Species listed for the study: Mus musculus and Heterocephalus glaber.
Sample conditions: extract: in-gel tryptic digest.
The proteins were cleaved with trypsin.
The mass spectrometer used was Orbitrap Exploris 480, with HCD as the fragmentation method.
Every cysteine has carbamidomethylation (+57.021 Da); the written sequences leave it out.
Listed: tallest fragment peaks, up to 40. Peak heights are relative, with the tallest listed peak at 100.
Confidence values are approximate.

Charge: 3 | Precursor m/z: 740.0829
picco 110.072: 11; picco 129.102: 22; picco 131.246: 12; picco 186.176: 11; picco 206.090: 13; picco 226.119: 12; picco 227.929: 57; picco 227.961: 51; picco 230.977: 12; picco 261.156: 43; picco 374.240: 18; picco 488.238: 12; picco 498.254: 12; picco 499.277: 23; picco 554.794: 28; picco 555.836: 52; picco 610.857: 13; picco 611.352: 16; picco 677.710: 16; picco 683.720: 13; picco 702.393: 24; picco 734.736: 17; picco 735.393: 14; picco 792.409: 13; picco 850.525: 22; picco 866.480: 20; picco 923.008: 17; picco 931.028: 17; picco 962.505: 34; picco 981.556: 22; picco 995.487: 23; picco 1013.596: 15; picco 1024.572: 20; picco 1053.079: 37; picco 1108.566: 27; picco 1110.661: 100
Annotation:
mz,ion
261.156,y2 +NK
374.240,y3 +I
1013.596,y10
1110.661,y11 +P
555.836,y11²⁺
1024.572,y19²⁺
1053.079,y20²⁺ +G
702.393,y20³⁺
488.238,b5
1108.566,b10
554.794,b10²⁺
923.008,b18²⁺
129.102,y1-H2O
611.352,y12-NH3²⁺
962.505,b9-H2O
226.119,internal QP
110.072,H immonium
Match: IGSTENLKHQPGGGKVQIINK 90%
Elemental formula: C96H164N30O30
Error: +1.8 ppm
Backbone bonds with an ion: 7 of 20
Observed mass: 2217.227 Da
Residues whose order the peaks leave open: S3-E5, N6-Q10, G12-I18, N20-K21